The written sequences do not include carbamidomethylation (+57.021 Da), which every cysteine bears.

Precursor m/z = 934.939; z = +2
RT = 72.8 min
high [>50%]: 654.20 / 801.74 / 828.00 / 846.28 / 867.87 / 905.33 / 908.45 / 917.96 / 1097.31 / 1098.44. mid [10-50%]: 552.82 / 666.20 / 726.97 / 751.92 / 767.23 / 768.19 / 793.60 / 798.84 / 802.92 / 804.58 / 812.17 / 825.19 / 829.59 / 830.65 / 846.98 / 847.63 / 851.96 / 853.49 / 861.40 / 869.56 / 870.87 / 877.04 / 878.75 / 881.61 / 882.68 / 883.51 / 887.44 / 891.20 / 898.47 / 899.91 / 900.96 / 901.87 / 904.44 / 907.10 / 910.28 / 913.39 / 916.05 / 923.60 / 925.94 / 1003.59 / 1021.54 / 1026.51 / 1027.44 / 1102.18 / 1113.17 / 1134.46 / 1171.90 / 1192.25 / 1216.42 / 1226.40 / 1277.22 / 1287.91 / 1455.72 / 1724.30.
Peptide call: VDAQDDGAACVLTFTSAK, 0.90
Mods: only the fixed ones; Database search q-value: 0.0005; Measured neutral mass: 1867.863 Da
Identified fragments: y6 (654.20); y7 (767.23); b9-H2O (825.19); y16(2+) (828.00); precursor-H2O(2+) (925.94); y9 (1026.51); y10 (1097.31); y10 M+1 (1098.44); b11 (1102.18); y14 (1455.72)

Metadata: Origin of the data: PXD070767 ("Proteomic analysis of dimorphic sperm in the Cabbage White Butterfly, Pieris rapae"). Source organism: Pieris rapae rapae. The study characterizes the sperm proteome of the Cabbage White butterfly, comparing fertilizing eupyrene sperm with anucleate apyrene sperm. Sperm morphs were separated by panning from wild-caught adult males, pooled three males per biological replicate (six per morph), and analyzed label-free with technical replicates. Conditions of this sample: health: wild-caught adult male. Proteolysis: trypsin. Spectra were acquired by CID fragmentation; the instrument was Orbitrap Fusion Lumos. The fragment scans are low resolution (about ±0.5 m/z).